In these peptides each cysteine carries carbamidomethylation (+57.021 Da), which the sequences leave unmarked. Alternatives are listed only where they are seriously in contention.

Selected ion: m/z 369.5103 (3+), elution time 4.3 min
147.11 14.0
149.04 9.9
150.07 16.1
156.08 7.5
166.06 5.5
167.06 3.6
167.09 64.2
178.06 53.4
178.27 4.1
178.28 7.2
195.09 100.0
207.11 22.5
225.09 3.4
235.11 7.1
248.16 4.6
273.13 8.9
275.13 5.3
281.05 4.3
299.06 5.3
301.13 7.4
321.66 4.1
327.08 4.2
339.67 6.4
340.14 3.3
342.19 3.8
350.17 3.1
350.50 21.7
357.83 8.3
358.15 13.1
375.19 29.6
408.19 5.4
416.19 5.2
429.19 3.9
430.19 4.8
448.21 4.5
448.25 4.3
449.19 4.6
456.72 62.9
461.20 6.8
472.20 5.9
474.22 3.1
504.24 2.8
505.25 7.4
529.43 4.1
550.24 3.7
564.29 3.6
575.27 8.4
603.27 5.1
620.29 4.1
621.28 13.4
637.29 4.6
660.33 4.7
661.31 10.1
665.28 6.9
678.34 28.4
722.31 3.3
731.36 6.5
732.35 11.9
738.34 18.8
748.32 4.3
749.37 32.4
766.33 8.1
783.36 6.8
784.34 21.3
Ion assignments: 147.11 y1; 167.09 a2; 195.09 b2; 207.11 internal YA-CO; 235.11 internal YA; 248.16 y2; 273.13 internal HY-CO; 301.13 internal HY; 339.67 y5 2+; 340.14 b3-H2O; 342.19 internal ANR; 350.17 b6 2+; 350.50 y8 3+; 358.15 b3; 375.19 y6 2+; 408.19 y3; 429.19 b4; 430.19 b7 2+; 448.21 y7-NH3 2+; 456.72 y7 2+; 472.20 b8-NH3 2+; 505.25 internal YANR; 564.29 y4; 660.33 y5-H2O; 661.31 y5-NH3; 678.34 y5; 731.36 y6-H2O; 732.35 y6-NH3; 749.37 y6
Proposed peptide: GHYANRCTK, almost certain
PTMs: only the fixed ones
Theoretical neutral mass: 1105.5087 Da
Intensity explained: 64%
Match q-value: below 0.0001
Neutral mass: 1105.509 Da
Residues whose order the peaks leave open: none

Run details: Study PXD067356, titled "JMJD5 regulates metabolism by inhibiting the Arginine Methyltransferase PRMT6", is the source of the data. Species in the dataset: Homo sapiens and Mus musculus. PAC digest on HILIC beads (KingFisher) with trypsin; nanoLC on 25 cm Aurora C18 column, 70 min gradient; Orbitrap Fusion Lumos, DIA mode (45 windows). Sample details: genotype: JMJD5 catalytically dead mutant. Protease: trypsin. Run on Orbitrap Fusion Lumos, fragmented with HCD.